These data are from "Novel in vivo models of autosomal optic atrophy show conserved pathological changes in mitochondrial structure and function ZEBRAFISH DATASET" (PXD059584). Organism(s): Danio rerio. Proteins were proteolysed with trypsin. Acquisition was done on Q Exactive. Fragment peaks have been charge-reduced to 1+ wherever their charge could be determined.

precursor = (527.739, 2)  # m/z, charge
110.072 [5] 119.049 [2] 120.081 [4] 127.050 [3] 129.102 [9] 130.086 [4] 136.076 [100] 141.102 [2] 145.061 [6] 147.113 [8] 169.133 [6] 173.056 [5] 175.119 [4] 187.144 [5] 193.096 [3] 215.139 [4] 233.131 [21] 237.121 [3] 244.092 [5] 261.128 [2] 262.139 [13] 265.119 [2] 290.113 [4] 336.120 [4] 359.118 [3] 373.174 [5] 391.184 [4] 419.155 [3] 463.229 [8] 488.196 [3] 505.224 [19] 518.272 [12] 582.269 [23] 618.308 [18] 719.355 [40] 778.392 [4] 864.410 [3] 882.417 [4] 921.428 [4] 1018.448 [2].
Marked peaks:
* 129.102 = y1-H2O+
* 130.086 = y1-NH3+
* 136.076 = imm(Y)
* 145.061 = a2+
* 147.113 = y1+
* 173.056 = b2+
* 187.144 = int TL-CO
* 215.139 = int TL
* 237.121 = int YT-CO
* 244.092 = int NE
* 262.139 = y2+
* 265.119 = int YT
* 336.120 = b3+
* 359.118 = int NED
* 373.174 = y3-H2O+
* 391.184 = y3+
* 419.155 = b4-H2O+
* 488.196 = y4-NH3+
* 505.224 = y4+
* 618.308 = y5+
* 719.355 = y6+
* 864.410 = y7-H2O+
* 882.417 = y7+
* 921.428 = y8-H2O+
Candidate sequences:
#1 DGYTLNEDK (99%)
Calculated monoisotopic mass: 1053.4615 Da
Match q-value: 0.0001
Species: Danio rerio